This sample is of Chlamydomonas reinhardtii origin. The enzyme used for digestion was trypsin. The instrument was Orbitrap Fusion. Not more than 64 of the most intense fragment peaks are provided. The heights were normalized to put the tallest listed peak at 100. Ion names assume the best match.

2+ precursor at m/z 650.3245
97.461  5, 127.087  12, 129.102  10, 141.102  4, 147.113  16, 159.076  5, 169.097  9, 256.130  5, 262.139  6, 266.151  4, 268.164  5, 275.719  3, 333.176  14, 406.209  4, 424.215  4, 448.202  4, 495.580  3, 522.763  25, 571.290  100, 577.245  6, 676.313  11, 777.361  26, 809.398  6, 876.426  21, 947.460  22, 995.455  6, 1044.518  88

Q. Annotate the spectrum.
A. 147.113 -> y1 | 262.139 -> y2 | 333.176 -> y3 | 448.202 -> y4 | 577.245 -> y5 | 676.313 -> y6 | 777.361 -> y7 | 876.426 -> y8 | 947.460 -> y9 | 1044.518 -> y10 | 522.763 -> y10^2+ | 571.290 -> y11^2+ | 159.076 -> b2 | 256.130 -> b3 | 424.215 -> b5 | 129.102 -> y1-H2O | 406.209 -> b5-H2O | 141.102 -> internal PA-CO | 169.097 -> internal PA | 266.151 -> internal PPA | 268.164 -> internal PAV

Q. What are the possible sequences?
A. TGPPAVTVEDADK 99%

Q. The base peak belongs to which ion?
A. At m/z 571.290: y11^2+, corresponding to the last 11 residues (PPAVTVEDADK), charge 2+.

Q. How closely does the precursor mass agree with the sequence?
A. The calculated value is m/z 650.3250, and the resulting error is -0.7 ppm.

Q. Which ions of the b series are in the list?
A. b2, b3 and b5.